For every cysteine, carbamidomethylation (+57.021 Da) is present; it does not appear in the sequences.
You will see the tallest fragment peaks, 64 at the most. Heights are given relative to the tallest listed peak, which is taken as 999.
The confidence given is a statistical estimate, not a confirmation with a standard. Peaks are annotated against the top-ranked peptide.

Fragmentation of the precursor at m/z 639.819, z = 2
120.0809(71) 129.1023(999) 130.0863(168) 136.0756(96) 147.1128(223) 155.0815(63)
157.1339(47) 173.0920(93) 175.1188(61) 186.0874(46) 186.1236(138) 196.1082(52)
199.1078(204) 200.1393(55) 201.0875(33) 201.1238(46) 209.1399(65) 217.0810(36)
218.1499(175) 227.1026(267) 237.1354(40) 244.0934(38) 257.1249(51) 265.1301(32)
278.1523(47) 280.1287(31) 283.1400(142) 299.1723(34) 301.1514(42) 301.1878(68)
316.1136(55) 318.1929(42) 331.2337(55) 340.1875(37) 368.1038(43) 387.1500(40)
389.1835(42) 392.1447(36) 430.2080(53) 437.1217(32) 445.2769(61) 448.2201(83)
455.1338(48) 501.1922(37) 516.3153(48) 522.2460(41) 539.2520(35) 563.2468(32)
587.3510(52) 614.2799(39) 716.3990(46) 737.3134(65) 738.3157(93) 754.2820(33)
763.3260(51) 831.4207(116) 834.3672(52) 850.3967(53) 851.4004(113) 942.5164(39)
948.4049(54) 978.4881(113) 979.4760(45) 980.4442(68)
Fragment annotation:
y1-H2O	129.10
y1	147.11
y2	218.15
y1-NH3	130.09
b3-H2O	283.14
y8	831.42
y9	978.49
b4	448.22
imm F	120.08
y4	445.28
y2-H2O	200.14
internal DEA	316.11
y3	331.23
b9	948.40
b4-H2O	430.21
y6	587.35
b8	834.37
internal AAN	257.12
b7	763.33
y5	516.32
y7	716.40
y2-NH3	201.12
b3	301.15
b10-H2O²⁺	522.25
internal DEAA	387.15
internal FDE	392.14
internal ANI	299.17
b5	563.25
Putative peptide: DGKFDEAANIAK
Confidence: 99%
Could also be: n/a
Elemental formula: C55H87N15O20
Intensity explained: 56%
Bond coverage: 9 of 11
Taxon: Treponema denticola

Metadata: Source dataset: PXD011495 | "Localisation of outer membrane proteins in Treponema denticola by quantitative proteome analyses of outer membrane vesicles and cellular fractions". The biological material was derived from Treponema denticola ATCC 35405. Sample details: strain: ATCC 35405. Proteins were cut into peptides with trypsin. Note that the instrument was Q Exactive.